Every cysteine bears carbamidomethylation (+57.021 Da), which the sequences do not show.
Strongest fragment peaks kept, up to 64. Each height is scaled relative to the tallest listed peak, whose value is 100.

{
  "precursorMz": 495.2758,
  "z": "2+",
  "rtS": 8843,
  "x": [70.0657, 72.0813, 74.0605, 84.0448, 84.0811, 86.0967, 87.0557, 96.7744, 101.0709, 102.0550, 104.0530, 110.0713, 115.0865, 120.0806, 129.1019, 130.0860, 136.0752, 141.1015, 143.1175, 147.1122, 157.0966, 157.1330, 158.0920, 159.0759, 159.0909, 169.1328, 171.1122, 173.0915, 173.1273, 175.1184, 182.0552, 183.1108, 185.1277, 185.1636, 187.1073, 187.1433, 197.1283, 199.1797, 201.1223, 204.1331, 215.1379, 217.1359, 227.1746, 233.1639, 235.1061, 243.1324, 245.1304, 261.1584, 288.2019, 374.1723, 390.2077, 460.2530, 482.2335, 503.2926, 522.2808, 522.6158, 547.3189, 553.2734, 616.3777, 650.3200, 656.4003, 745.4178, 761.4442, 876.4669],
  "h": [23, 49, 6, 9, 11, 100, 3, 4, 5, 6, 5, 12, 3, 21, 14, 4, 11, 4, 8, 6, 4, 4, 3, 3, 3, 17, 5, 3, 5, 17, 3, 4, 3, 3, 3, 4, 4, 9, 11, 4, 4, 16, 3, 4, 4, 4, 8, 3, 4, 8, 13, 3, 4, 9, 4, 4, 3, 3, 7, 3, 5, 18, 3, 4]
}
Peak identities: 74.0605 -> immonium T; 84.0448 -> immonium E-18; 86.0967 -> immonium L/I; 102.0550 -> immonium E; 104.0530 -> immonium M; 158.0920 -> y1-17; 175.1184 -> y1; 217.1359 -> a2; 245.1304 -> b2; 374.1723 -> b3; 390.2077 -> y4; 503.2926 -> y5; 616.3777 -> y6; 745.4178 -> y7; 876.4669 -> y8
Leading candidate: LMELLGTGR
Confidence: almost certain
Modified residues: none
Precursor mass error: -0.5 ppm
Matched intensity: 41%
Backbone bonds with an ion: 6 of 8
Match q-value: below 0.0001
Precursor neutral mass: 988.537 Da
Stretches of unproven order: G6-G8

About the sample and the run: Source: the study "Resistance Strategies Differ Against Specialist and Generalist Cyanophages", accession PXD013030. Sample conditions: organism: Synechococcus; treatment: cyanophage infection. Proteolysis was carried out with trypsin. The instrument in this experiment was Q Exactive; ions were fragmented by HCD.